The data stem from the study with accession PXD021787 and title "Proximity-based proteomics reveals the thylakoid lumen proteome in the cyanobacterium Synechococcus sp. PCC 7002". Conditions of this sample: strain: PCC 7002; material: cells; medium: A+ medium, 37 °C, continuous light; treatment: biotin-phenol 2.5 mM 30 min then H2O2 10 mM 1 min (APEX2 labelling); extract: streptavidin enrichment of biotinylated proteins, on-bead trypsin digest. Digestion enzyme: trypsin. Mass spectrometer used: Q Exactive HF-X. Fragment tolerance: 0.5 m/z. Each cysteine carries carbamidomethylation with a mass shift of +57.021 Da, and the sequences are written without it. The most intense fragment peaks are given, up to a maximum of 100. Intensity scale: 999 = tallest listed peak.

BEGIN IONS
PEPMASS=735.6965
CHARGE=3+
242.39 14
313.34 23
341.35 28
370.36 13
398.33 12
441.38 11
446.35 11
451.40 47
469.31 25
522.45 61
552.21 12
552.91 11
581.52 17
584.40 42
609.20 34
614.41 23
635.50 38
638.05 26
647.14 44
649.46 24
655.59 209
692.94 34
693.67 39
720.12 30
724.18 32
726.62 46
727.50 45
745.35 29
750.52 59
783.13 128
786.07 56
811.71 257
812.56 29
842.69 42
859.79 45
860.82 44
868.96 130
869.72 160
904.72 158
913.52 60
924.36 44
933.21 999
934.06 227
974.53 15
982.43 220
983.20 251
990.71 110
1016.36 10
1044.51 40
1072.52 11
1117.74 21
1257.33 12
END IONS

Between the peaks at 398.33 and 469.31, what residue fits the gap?
Gap 70.98: alanine (A), residue mass 71.04.

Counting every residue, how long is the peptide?
It contains 21 residues.

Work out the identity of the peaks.
y4 at 522.45; y5 +I at 635.50; y6 +D at 750.52; y7 +Y at 913.52; y8 +M at 1044.51; y13^2 at 783.13; y14^2 +G at 811.71; y16^2 +AD at 904.72; y17^2 +G at 933.21; y18^2 +V at 982.43; y18^3 at 655.59; b4 at 341.35; b5 +G at 398.33; b6 +A at 469.31; b7 +D at 584.40; b14^2 at 647.14; b16^2 +YD at 786.07; b17^2 +I at 842.69; b14-H2O^2 at 638.05; a4 at 313.34; y15^2 or b18-H2O^2 at 868.96

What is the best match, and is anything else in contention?
1. AGIVGADGPTHQGMYDIAYLR (99%)